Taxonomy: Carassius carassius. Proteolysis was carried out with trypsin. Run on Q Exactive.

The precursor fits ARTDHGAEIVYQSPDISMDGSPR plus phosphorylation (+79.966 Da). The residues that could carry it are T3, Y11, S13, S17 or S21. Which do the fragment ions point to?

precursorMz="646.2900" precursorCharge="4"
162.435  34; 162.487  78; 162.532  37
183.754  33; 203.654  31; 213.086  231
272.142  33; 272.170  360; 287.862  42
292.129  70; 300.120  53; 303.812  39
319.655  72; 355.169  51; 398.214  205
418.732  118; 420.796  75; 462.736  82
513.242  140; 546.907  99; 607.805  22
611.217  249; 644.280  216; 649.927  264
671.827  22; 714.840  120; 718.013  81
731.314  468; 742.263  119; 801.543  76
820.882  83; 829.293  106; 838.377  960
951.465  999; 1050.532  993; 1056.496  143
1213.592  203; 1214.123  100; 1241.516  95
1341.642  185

The modified residue is S21: ARTDHGAEIVYQSPDISMDGS[Phospho]PR. y5 at 611.217 and y6 at 742.263: consistent with S21, not with S17. Evidence: y5 at 611.217, b13(2+) at 714.840 and y6 at 742.263. Fits S21. Does not fit S13. Modification at S21 explains y5 at 611.217, b11 at 1213.592 and b12 at 1341.642; modification at Y11 does not.

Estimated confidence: high, 99%
Fragment matches:
213.09: PD internal
272.17: y2
292.13: YQ internal
300.12: SPD internal
319.66: b6(2+)
355.17: b7(2+)
398.21: y4-H3PO4
513.24: y5-H3PO4
611.22: y5
644.28: y6-H3PO4
714.84: b13(2+)
731.31: y7-H3PO4
742.26: y6
820.88: b15(2+)
829.29: y7
838.38: b8
951.47: b9
1050.53: b10
1056.50: y10-H3PO4
1213.59: b11
1341.64: b12